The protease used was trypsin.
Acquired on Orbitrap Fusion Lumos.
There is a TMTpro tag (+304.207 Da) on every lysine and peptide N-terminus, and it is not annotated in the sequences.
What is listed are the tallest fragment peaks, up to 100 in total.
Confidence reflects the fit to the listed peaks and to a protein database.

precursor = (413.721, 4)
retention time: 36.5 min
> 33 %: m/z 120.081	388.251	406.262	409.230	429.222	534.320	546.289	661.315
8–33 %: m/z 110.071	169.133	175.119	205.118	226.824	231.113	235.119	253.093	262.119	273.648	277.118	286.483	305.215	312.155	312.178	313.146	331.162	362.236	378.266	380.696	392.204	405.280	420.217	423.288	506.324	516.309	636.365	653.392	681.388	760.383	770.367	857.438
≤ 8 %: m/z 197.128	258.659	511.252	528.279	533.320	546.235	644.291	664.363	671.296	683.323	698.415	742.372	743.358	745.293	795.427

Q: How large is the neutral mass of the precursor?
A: 1650.855 Da, obtained as 4 × (m/z − 1.00728).

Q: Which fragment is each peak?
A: y_1+ +R = 175.119, y_2+ +H = 312.178, y_3+ +P = 409.230, y_3++ = 205.118, y_4+ +H = 546.289, y_4++ = 273.648, y_5+ +D = 661.315, y_5++ = 331.162, y_6+ +V = 760.383, y_6++ = 380.696, y_7+ +P = 857.438, y_7++ = 429.222, y_7+++ = 286.483, b_1+ +T = 406.262, b_2+ +Q = 534.320, b_3+ +F = 681.388, b_4+ +N = 795.427, y_3-NH3+ = 392.204, y_4-H2O+ = 528.279, y_5-NH3+ = 644.291, y_6-H2O+ = 742.372, y_6-NH3+ = 743.358, y_7-H2O++ = 420.217, b_2-H2O+ = 516.309, b_3-NH3+ = 664.363, a_1+ = 378.266, a_2+ = 506.324, a_3+ = 653.392, PV-CO internal = 169.133, PV internal = 197.128, HP internal = 235.119, DH internal = 253.093, FN internal = 262.119, PVD internal = 312.155, PVDHPH internal = 683.323, immonium H = 110.071, immonium F = 120.081, whole tag = 305.215

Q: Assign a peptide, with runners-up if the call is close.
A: TQFNPVDHPHR (confidence 0.99)

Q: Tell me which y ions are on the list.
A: y1, y2, y3, y4, y5, y6 and y7.

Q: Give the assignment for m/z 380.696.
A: The ion y_6++ gives the peak at m/z 380.696; it corresponds to the last 6 residues (VDHPHR), charge 2+.

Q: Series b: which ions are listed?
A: b1, b2, b3 and b4.